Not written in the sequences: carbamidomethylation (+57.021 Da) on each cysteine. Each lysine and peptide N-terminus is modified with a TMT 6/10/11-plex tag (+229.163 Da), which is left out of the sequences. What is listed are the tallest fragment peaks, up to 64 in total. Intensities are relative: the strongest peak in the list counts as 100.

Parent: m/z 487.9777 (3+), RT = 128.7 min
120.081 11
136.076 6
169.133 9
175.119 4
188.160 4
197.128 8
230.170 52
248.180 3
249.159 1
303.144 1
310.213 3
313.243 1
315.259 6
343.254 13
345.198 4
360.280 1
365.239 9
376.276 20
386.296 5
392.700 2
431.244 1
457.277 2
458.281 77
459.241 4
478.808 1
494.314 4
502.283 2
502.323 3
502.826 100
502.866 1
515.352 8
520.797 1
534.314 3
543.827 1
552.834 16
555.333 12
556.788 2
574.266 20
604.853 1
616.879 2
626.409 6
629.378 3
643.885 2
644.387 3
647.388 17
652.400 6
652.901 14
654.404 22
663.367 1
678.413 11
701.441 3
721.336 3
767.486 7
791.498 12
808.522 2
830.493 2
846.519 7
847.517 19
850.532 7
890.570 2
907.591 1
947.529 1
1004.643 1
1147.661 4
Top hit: LDPVLYRK (0.99)
Modified residues: only the fixed ones | Error: -0.6 ppm | Explained intensity: 67% | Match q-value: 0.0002 | From protein: Golgi apparatus protein 1 (GLG1, Q92896) | Location: 559-566 | Protein's organism: Homo sapiens
Fragment assignments:
120.081 11 unassigned
136.076 6 Y immonium
169.133 9 internal PV-CO
175.119 4 unassigned
188.160 4 unassigned
197.128 8 internal PV
230.170 52 intact tag
248.180 3 unassigned
249.159 1 unassigned
303.144 1 unassigned
310.213 3 internal PVL
313.243 1 unassigned
315.259 6 a1
343.254 13 b1
345.198 4 unassigned
360.280 1 unassigned
365.239 9 unassigned
376.276 20 y1
386.296 5 unassigned
392.700 2 unassigned
431.244 1 unassigned
457.277 2 unassigned
458.281 77 b2
459.241 4 unassigned
478.808 1 unassigned
494.314 4 y6-NH3++
502.283 2 unassigned
502.323 3 unassigned
502.826 100 y6++
502.866 1 unassigned
515.352 8 y2-NH3
520.797 1 unassigned
534.314 3 unassigned
543.827 1 b7++
552.834 16 unassigned
555.333 12 b3
556.788 2 unassigned
574.266 20 unassigned
604.853 1 unassigned
616.879 2 unassigned
626.409 6 a4
629.378 3 internal PVLYR
643.885 2 unassigned
644.387 3 unassigned
647.388 17 unassigned
652.400 6 unassigned
652.901 14 unassigned
654.404 22 b4
663.367 1 unassigned
678.413 11 y3-NH3
701.441 3 unassigned
721.336 3 unassigned
767.486 7 b5
791.498 12 y4-NH3
808.522 2 y4
830.493 2 unassigned
846.519 7 unassigned
847.517 19 unassigned
850.532 7 unassigned
890.570 2 y5-NH3
907.591 1 y5
947.529 1 unassigned
1004.643 1 y6
1147.661 4 unassigned

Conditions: Sample origin: Homo sapiens. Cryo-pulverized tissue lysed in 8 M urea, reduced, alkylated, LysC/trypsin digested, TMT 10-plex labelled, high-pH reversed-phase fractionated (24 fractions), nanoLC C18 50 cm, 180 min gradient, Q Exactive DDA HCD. Experimental condition: material: lung tissue; clinical group: never-smoker lung adenocarcinoma without EGFR or ALK alteration; extract: tryptic peptides, high-pH reversed-phase fraction, global proteome; fraction: 21. The sample was digested using trypsin. The spectra come from Q Exactive, and fragmentation was by HCD.